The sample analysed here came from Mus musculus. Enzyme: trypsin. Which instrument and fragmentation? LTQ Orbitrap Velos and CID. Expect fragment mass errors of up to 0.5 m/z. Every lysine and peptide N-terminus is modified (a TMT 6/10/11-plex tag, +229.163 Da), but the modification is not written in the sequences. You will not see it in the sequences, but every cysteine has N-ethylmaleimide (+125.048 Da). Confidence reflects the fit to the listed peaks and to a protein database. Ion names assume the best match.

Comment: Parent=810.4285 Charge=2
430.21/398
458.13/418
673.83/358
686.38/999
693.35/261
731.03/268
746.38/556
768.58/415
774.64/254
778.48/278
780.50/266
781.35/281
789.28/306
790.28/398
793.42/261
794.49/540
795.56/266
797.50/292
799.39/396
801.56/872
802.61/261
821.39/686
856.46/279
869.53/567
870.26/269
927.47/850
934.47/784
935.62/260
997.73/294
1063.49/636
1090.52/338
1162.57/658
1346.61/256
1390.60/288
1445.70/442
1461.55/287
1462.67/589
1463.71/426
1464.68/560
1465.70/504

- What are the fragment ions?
  y(6) = 693.35 | y(8) = 821.39 | y(9) = 934.47 | y(10) = 1063.49 | y(11) = 1162.57 | b(1) = 458.13 | b(3) = 686.38 | b(4) = 799.39 | b(5) = 856.46 | b(6) = 927.47 | b(7) = 1090.52 | b(10) = 1346.61 | b(11) = 1445.70 | b(4)-H2O = 781.35 | a(1) = 430.21 | precursor-H2O++ = 801.56 | y(9) iso1 = 935.62

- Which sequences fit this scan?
  1. CVELGAYGQAVR (prob. 99%)

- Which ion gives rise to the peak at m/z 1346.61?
  It is b(10) at m/z 1346.61: the first 10 residues (CVELGAYGQA), charge 1+.

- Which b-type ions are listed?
  b1, b3, b4, b5, b6, b7, b10 and b11.

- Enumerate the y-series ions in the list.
  y6, y8, y9, y10 and y11.

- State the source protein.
  Vacuolar protein sorting-associated protein 51 homolog (Vps51, Q3UVL4), residues 190 to 201.